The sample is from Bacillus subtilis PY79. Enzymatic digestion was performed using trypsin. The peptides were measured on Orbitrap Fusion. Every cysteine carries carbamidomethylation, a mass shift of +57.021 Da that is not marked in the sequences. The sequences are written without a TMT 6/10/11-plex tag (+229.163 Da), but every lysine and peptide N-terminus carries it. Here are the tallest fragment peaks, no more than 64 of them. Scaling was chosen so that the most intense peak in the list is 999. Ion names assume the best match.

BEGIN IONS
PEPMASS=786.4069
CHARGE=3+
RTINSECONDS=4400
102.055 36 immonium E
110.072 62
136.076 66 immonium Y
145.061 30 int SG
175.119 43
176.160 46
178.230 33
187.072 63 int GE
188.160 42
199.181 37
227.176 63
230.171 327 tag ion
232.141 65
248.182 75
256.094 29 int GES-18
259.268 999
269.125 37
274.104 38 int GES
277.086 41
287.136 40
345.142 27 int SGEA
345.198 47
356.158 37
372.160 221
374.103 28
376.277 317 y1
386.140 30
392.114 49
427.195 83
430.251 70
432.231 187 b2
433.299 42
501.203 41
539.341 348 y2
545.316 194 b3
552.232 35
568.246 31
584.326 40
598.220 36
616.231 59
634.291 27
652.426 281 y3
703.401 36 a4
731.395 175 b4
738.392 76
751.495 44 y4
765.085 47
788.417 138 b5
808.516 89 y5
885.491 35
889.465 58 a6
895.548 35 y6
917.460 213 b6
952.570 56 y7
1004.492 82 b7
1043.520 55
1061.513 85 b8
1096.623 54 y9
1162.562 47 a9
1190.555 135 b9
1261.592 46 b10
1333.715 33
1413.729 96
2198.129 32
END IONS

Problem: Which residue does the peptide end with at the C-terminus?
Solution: K, that is, lysine.

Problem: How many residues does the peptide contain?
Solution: Its length is 19 residues.

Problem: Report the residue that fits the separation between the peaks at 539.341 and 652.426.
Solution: The match is leucine or isoleucine (L/I): gap 113.085, residue mass 113.084.

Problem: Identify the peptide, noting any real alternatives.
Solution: SDIWGESGEAGSGSGVIYK
Conf.: very high

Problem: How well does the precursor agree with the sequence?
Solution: We calculate m/z 786.4057, so the error is +1.5 ppm.

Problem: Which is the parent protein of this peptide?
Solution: Uncharacterized serine protease YyxA (yyxA, P39668), residues 98 to 116.